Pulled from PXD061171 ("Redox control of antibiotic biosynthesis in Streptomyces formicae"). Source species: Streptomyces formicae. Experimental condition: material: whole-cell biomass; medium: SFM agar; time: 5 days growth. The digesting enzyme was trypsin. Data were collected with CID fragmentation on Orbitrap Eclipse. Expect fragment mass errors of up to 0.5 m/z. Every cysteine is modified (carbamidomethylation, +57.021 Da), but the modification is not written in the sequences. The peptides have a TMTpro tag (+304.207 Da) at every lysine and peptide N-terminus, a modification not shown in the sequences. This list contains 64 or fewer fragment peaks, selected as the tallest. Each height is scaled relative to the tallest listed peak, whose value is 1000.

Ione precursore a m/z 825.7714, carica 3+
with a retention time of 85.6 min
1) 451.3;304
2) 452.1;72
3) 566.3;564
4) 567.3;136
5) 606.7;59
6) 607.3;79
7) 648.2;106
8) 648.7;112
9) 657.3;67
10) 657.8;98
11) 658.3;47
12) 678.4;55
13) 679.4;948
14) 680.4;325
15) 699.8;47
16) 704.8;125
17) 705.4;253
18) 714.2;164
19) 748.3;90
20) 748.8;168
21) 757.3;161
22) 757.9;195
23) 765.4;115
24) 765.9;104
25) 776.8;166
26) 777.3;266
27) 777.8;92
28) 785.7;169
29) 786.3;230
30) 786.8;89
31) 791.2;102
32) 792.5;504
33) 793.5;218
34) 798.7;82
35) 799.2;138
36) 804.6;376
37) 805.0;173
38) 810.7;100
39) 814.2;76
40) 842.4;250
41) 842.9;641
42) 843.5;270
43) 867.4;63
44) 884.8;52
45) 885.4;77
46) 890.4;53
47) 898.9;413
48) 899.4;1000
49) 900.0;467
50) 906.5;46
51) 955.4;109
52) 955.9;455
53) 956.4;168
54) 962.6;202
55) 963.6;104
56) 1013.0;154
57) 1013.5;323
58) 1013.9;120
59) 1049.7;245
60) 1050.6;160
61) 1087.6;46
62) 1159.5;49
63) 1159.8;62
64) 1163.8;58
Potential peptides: {"M(+15.99)CWHYNTLSGLILDK": 0.99}
Chemical formula: C99[13C]14H177N23[15N]4O30S2
Mass error: -0.9 ppm
Share of listed intensity explained: 55%
Bond coverage: 9 of 14
From protein: Amine oxidase (KY5_6313, A0A291QHY4)
Measured neutral mass: 2474.292 Da
Order not shown by the fragments: M1-N6
Peak labels:
m/z 451.3: y(1) +K
m/z 566.3: y(2) +D
m/z 679.4: y(3) +L
m/z 792.5: y(4) +I
m/z 962.6: y(6) +GL
m/z 1049.7: y(7) +S
m/z 606.7: b(6)^2
m/z 657.8: b(7)^2 +T
m/z 757.3: b(9)^2 +LS
m/z 786.3: b(10)^2 +G
m/z 842.9: b(11)^2 +L
m/z 899.4: b(12)^2 +I
m/z 955.9: b(13)^2 +L
m/z 1013.5: b(14)^2 +D
m/z 704.8: b(8)-H2O^2
m/z 748.3: b(9)-H2O^2
m/z 776.8: b(10)-H2O^2
m/z 567.3: y(2) iso1
m/z 680.4: y(3) iso1
m/z 793.5: y(4) iso1
m/z 963.6: y(6) iso1
m/z 1050.6: y(7) iso1